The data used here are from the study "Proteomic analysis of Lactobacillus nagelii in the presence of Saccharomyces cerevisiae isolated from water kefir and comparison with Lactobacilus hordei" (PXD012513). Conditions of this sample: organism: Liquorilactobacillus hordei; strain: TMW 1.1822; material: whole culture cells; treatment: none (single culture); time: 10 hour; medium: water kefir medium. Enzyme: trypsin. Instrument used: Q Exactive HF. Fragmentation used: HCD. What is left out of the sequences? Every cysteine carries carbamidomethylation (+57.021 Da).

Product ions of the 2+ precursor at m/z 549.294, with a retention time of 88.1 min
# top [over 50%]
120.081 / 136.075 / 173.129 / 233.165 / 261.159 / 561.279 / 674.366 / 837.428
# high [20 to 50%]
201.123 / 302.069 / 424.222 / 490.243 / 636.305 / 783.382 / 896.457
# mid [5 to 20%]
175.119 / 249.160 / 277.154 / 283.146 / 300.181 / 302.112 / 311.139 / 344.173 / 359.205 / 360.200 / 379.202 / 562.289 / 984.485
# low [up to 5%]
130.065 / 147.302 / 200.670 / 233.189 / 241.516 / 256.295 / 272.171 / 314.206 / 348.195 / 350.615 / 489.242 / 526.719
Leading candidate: LFYLAMSPR (confident, 99%)
Modified residues: none; Calculated monoisotopic mass: 1096.5739 Da; Explained intensity: 67%; Cleavages seen: 8 of 8; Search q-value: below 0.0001; Residues whose order the peaks leave open: none
Fragment annotation:
ion	m/z
y7	837.428
a2	233.165
y5	561.279
b2	261.159
imm F	120.081
y6	674.366
imm Y	136.075
y4	490.243
b3	424.222
YL-CO internal	249.160
FY-CO internal	283.146
y8	984.485
y3	359.205
YL internal	277.154
y1	175.119
FY internal	311.139
y2	272.171